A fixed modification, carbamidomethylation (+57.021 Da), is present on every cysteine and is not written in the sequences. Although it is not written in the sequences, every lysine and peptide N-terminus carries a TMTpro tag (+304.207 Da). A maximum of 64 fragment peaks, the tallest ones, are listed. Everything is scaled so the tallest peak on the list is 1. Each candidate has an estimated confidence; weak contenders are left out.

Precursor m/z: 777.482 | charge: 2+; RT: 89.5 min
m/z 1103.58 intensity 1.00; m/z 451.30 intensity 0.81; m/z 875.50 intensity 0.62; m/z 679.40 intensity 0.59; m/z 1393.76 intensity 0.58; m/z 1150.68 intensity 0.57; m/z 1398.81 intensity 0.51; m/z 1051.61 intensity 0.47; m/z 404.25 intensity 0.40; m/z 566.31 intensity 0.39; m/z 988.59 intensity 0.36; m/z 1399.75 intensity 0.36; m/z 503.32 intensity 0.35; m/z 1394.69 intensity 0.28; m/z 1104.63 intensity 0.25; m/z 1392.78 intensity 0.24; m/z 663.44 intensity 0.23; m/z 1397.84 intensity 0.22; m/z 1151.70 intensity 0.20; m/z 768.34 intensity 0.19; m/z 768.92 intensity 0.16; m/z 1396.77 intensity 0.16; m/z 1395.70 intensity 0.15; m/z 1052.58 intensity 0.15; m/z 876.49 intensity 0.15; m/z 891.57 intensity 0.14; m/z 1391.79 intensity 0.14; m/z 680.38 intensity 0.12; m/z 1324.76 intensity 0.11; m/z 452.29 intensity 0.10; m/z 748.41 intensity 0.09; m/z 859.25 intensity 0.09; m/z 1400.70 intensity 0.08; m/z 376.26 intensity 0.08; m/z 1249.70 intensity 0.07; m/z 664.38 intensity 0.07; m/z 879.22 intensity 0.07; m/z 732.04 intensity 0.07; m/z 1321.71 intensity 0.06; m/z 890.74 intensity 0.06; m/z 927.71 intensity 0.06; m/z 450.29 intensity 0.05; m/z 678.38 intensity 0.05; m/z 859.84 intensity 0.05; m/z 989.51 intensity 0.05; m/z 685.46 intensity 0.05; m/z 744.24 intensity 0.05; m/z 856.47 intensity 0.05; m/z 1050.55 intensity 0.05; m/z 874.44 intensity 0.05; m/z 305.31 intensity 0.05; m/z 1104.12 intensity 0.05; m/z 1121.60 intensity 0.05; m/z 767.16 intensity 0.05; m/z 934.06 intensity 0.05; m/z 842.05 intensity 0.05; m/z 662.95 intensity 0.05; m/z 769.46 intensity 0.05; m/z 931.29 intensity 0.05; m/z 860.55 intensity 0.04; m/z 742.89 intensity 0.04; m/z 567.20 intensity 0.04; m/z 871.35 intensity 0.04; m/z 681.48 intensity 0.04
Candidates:
* VVCLVLDK	0.99
Explained intensity: 61% | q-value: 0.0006 | Source protein: VWFA domain-containing protein (LOC715292, F6Q2F7) | Order not fixed by the main ion series: L4-V5
Marked peaks: b7 (1103.58), y1 (451.30), b5 (875.50), y3 (679.40), y7 (1150.68), y6 (1051.61), b1 (404.25), y2 (566.31), b6 (988.59), b2 (503.32), b3 (663.44), y7 13C (1151.70), prec-H2O²⁺ (768.34), y6 13C (1052.58), b5 13C (876.49), y5 (891.57), y3 13C (680.38), y1 13C (452.29), a4 (748.41), a1 (376.26), b3 13C (664.38), b6 13C (989.51), y5-NH3 (874.44), y2 13C (567.20)

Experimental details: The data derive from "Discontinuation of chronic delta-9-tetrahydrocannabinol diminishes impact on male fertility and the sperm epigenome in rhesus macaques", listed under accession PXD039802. Organism of origin: Macaca mulatta. Sample details: run type: fraction series; material: seminal fluid; mixed conditions: pre-THC, moderate THC, heavy THC and post-discontinuation samples plus pooled reference. Enzymatic digestion was performed using trypsin. Spectrometer: Orbitrap Fusion. Fragments were measured at unit resolution, so match them within 0.5 m/z.